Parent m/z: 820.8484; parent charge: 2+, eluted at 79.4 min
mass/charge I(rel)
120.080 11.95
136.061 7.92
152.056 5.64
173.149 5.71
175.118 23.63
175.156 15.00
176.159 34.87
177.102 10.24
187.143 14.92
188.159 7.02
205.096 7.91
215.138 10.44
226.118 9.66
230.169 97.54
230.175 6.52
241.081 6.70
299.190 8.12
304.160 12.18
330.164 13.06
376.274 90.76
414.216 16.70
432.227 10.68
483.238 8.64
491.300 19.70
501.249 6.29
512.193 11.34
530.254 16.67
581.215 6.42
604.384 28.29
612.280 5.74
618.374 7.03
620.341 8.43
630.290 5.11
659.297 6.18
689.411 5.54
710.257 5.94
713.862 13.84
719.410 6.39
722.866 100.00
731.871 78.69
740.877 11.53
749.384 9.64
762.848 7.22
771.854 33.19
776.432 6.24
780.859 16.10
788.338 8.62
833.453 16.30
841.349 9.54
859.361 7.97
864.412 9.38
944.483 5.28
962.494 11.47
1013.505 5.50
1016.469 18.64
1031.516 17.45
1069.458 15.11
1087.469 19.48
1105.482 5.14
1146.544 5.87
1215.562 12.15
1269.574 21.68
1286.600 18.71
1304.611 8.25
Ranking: {"(+229.16)-S(+79.97)DS(+79.97)EGGDLDK(+229.16)": "secure"}
PTMs: a TMT 6/10/11-plex tag on the N-terminus, phosphorylation on S1, phosphorylation on S3 and a TMT 6/10/11-plex tag on K10
Formula: C55[13C]8H105N13[15N]2O31P2
Theoretical neutral mass: 1639.6785 Da
Mass error: +2.3 ppm
Backbone bonds with an ion: 8 of 9
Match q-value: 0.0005
Protein's organism: Homo sapiens
Precursor neutral mass: 1639.682 Da
Fragment annotation: {"tag ion": 230.169, "y1": 376.274, "b2-H3PO4": 414.216, "y2": 491.300, "b2": 512.193, "b3-H3PO4": 581.215, "y3": 604.384, "b4-H3PO4": 710.257, "y4": 719.410, "parent-H3PO4²⁺": 771.854, "y5": 776.432, "y6": 833.453, "y7-H2O": 944.483, "y7": 962.494, "y8-H3PO4": 1031.516, "y9-H3PO4": 1146.544}

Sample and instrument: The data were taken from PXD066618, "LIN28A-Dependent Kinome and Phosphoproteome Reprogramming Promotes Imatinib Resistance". Derived from Homo sapiens. Recorded for this sample: material: cells; medium: IMDM with GlutaMAX and 10% fetal bovine serum; extract: pSer/pThr phosphopeptides (Ti4+-IMAC). The digesting enzyme was trypsin. Instrument: Q Exactive Plus (fragmentation by HCD).